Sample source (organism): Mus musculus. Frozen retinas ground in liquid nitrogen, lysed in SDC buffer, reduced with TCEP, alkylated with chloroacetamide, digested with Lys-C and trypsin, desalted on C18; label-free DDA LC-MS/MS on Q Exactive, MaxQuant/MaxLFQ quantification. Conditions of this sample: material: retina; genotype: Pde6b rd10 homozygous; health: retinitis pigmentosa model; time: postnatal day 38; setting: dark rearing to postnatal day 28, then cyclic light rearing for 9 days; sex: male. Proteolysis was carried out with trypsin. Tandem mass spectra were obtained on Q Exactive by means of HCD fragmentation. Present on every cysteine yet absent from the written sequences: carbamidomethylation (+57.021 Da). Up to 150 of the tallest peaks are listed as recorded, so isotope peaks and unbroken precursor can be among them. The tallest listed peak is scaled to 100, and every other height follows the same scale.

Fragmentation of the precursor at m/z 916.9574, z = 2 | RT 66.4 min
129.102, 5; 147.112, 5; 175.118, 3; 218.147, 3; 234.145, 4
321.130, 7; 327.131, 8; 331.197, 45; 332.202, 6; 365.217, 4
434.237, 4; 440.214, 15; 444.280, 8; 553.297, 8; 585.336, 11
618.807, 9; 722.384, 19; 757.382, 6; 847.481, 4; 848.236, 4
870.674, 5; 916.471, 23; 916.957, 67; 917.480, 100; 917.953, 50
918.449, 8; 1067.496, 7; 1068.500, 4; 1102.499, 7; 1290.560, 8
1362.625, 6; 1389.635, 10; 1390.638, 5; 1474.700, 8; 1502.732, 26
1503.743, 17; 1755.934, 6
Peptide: RVTLDGDSEEMGVIPSK, probability 0.99
PTMs: none; Formula: C76H129N21O29S; Precursor error: +0.9 ppm; Matched intensity: 35%; Protein match: Disks large homolog 2 (Dlg2, Q91XM9); Location: 583-599; Precursor neutral mass: 1831.900 Da; Order not fixed by the main ion series: R1-D5, G6-D7, S8-E10, M11-G12
Peak annotations: y1-H2O 129.102 | y1 147.112 | y2 234.145 | y3 331.197 | y3 isotope 332.202 | y4 444.280 | b5 585.336 | b7 757.382 | precursor^2 916.957 | b10 1102.499 | b12 1290.560 | b13 1389.635 | b13 isotope 1390.638